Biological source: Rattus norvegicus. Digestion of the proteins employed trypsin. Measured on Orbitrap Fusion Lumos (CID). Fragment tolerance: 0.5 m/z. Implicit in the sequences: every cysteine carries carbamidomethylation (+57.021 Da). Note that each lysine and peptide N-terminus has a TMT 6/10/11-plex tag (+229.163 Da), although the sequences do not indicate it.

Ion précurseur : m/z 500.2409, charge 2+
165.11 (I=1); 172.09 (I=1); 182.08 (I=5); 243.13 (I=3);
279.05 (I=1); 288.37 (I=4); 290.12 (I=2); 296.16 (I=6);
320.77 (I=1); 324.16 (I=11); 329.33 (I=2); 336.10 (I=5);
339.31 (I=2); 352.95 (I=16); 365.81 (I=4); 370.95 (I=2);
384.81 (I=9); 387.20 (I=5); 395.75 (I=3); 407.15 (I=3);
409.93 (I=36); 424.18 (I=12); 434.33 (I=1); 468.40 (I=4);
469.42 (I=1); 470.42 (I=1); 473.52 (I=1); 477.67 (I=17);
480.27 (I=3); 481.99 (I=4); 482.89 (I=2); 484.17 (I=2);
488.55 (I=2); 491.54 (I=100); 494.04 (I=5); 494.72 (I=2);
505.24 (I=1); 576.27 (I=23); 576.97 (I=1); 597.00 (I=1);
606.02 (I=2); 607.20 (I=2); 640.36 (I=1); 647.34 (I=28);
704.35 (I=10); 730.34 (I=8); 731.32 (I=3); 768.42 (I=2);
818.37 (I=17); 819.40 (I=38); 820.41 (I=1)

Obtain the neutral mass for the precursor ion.
M = (m/z − 1.00728) × 2 = 998.467 Da.

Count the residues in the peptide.
Its length is 8 residues.

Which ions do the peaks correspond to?
182.08 = y1, 296.16 = y2, 352.95 = y3, 424.18 = y4, 576.27 = b4, 647.34 = b5, 704.35 = b6, 818.37 = b7, 336.10 = y3-17, 407.15 = y4-17, 491.54 = precursor-18^2

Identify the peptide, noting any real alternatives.
GM(+15.99)AAAGNY [confident]

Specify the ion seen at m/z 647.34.
It is b5 at m/z 647.34: the first 5 residues (GMAAA), charge 1+.

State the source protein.
RNA-splicing ligase RtcB homolog (Rtcb, Q6AYT3), residues 309 to 316.

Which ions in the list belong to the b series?
b4, b5, b6 and b7.